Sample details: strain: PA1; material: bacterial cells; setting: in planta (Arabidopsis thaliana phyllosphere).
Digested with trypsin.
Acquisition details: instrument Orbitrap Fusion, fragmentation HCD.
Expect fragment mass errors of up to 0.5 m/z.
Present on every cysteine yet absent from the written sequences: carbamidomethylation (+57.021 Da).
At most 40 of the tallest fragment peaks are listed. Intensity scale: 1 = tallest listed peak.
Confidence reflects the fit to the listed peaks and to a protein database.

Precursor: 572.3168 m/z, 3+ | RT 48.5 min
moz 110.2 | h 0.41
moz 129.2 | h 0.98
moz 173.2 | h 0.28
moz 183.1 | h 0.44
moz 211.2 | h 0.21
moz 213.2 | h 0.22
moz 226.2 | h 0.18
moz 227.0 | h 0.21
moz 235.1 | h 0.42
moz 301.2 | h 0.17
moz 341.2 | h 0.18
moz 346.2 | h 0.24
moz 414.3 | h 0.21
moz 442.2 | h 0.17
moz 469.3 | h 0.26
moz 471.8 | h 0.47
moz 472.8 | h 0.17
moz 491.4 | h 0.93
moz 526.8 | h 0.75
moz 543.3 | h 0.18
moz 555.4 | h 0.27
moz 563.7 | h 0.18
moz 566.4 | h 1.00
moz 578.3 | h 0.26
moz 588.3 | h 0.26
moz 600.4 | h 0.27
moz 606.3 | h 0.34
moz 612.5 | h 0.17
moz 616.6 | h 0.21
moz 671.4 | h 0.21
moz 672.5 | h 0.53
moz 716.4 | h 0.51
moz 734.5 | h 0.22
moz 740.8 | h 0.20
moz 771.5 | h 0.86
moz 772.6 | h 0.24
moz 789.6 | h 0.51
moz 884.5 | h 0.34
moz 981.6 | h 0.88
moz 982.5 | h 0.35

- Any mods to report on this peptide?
  Modifications to report: none.

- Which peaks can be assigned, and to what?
  * 301.2 = y3
* 414.3 = y4
* 543.3 = y5
* 672.5 = y6
* 771.5 = y7
* 884.5 = y8
* 981.6 = y9
* 491.4 = y9(2+)
* 555.4 = y10(2+)
* 740.8 = y13(2+)
* 789.6 = y14(2+)
* 526.8 = y14(3+)
* 235.1 = b2
* 606.3 = b5
* 734.5 = b6
* 129.2 = y1-H2O
* 226.2 = y2-H2O
* 346.2 = b3-H2O
* 588.3 = b5-H2O
* 716.4 = b6-H2O
* 566.4 = parent-H2O(3+)
* 110.2 = Imm-H
* 772.6 = y7 13C
* 982.5 = y9 13C

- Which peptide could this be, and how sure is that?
  HPEELKPLVEELGPK
Match probability: 99%
Runners-up: -